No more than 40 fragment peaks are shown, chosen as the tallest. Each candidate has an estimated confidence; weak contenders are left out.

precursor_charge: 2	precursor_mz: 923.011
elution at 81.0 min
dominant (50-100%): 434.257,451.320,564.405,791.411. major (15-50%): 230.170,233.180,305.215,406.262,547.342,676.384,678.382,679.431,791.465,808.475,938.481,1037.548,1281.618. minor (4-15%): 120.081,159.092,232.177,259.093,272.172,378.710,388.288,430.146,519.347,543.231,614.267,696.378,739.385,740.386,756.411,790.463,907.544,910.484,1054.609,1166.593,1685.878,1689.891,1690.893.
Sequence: (+304.21)-ELEDFVEDLK(+304.21)
Estimated confidence: near certain
Chemical formula: C71[13C]14H135N13[15N]4O27; Monoisotopic mass: 1844.0064 Da; Observed mass: 1844.007 Da
Peak labels: 451.320 is y1; 564.405 is y2; 679.431 is y3; 808.475 is y4; 907.544 is y5; 1054.609 is y6; 434.257 is b1; 547.342 is b2; 676.384 is b3; 791.411 is b4; 938.481 is b5; 1037.548 is b6; 1166.593 is b7; 1281.618 is b8; 790.463 is y4-H2O; 406.262 is a1; 519.347 is a2; 910.484 is a5; 120.081 is Imm-F; 305.215 is tag ion

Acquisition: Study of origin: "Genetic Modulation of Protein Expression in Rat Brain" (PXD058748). The biological material was derived from Rattus norvegicus. The sample: material: whole brain. Protein digestion was performed with trypsin. The spectra come from Orbitrap Fusion, and fragmentation was by HCD.